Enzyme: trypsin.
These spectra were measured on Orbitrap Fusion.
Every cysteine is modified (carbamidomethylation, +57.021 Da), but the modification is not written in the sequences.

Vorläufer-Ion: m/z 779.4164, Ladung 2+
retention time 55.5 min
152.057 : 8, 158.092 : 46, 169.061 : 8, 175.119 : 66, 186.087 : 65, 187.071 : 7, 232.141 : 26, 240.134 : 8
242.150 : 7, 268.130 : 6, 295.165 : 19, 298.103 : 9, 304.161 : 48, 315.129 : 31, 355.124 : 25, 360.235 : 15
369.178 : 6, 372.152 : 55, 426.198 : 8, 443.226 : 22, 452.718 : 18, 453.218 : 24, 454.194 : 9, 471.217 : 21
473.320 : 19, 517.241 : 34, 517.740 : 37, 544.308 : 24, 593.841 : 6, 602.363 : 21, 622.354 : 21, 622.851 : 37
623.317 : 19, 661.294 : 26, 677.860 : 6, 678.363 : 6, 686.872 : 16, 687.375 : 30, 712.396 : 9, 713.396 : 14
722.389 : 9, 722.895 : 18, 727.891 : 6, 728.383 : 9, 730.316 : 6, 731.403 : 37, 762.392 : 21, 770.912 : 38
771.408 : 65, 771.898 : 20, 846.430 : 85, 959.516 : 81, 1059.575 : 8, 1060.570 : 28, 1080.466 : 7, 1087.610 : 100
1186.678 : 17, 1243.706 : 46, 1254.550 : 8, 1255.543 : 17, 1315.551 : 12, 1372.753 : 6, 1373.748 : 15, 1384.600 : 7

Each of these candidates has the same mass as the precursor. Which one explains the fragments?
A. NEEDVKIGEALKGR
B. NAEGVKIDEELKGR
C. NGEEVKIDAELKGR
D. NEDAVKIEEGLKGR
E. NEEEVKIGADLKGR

Option B. Matched ions (b and y): 6 for A, 22 for B, 7 for C, 5 for D and 5 for E.

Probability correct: 0.99
Peak annotations:
| m/z | ion |
|---|---|
| 1087.610 | y9 |
| 846.430 | y7 |
| 959.516 | y8 |
| 175.119 | y1 |
| 186.087 | b2 |
| 372.152 | b4 |
| 1243.706 | y11 |
| 158.092 | a2 |
| 731.403 | y6 |
| 315.129 | b3 |
| 232.141 | y2 |
| 355.124 | b4-NH3 |
| 544.308 | y9++ |
| 443.226 | a5 |
| 622.354 | y11++ |
| 602.363 | y5 |
| 471.217 | b5 |
| 473.320 | y4 |
| 1186.678 | y10 |
| 686.872 | y12++ |
| 360.235 | y3 |
| 713.396 | y6-H2O |
| 454.194 | b5-NH3 |
| 722.389 | y13++ |
| 712.396 | b7 |
| 298.103 | b3-NH3 |
| 169.061 | b2-NH3 |
| 187.071 | int(EG) |
| 593.841 | y10++ |
| 678.363 | y12-NH3++ |
| 1372.753 | y12 |